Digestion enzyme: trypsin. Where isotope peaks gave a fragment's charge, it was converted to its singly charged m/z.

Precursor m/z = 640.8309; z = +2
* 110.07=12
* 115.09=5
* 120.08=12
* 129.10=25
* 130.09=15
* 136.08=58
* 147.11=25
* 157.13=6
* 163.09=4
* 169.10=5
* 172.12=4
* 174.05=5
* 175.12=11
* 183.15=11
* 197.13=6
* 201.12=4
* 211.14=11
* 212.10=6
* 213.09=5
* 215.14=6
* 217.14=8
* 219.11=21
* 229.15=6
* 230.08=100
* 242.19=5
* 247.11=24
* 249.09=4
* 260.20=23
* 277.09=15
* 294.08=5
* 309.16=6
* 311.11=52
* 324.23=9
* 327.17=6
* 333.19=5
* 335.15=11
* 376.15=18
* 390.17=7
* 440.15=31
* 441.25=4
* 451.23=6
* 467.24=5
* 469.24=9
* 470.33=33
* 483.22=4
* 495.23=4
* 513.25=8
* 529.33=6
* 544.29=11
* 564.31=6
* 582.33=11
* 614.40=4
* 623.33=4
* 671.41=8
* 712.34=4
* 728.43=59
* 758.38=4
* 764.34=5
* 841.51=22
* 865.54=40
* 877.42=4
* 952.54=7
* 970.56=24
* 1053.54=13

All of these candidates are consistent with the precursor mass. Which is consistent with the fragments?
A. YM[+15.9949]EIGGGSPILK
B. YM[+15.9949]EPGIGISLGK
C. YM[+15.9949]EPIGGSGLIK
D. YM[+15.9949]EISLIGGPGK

Option A: YM[+15.9949]EIGGGSPILK.

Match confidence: 0.99
Peaks accounted for:
ion	m/z
y1	147.11
y2	260.20
y4	470.33
y7	671.41
y8	728.43
y9	841.51
y10	970.56
b2	311.11
b3	440.15
y1-H2O	129.10
y1-NH3	130.09
y2-H2O	242.19
y10-H2O	952.54
b2-CH4SO	247.11
b3-CH4SO	376.15
PI-CO internal	183.15
PI internal	211.14
M[+15.9949]E-CO internal	249.09
M[+15.9949]E internal	277.09
PIL internal	324.23
M[+15.9949]EI internal	390.17
imm Y	136.08